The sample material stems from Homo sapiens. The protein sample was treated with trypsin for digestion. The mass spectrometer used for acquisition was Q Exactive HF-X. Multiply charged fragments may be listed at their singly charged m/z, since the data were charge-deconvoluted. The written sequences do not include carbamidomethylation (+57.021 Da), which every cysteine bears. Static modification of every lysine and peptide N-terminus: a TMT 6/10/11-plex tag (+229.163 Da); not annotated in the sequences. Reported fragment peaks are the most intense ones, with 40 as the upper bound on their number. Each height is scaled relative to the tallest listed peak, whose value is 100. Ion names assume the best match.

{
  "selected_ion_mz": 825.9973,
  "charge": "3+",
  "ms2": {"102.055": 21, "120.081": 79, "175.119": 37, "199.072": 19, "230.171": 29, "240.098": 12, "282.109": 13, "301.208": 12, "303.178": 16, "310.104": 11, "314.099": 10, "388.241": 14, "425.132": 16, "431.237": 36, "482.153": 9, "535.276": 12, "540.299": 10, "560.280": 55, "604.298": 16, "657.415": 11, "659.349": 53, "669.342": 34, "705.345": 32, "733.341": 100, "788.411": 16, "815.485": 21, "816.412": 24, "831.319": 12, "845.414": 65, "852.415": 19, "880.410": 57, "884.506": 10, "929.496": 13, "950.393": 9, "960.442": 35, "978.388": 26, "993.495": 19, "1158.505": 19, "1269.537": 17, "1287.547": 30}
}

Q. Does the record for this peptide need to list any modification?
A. Yes. Present: oxidation on M3, phosphorylation on S4 and phosphorylation on S9.

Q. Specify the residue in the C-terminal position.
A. It is arginine (R).

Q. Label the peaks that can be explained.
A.
imm E: 102.055
imm F: 120.081
y1: 175.119
intact tag: 230.171
b1: 301.208
y2: 303.178
b2: 388.241
y3: 431.237
b3: 535.276
y4: 560.280
b4-H3PO4: 604.298
y5: 659.349
b5-H3PO4: 733.341
b5: 831.319
y7: 845.414
b6-H3PO4: 880.410
a6: 950.393
y8: 960.442
b6: 978.388
b7-H3PO4: 993.495
y10-H3PO4: 1158.505
y11-H3PO4: 1287.547

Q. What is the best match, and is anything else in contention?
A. ASM(ox)S(ph)EFLES(ph)EDGEVEQQR [firm]

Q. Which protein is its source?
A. Polycomb protein SUZ12 (SUZ12, Q15022), residues 538 to 555.

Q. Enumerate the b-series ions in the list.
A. b1, b2, b3, b5 and b6.

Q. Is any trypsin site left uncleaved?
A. No missed cleavages.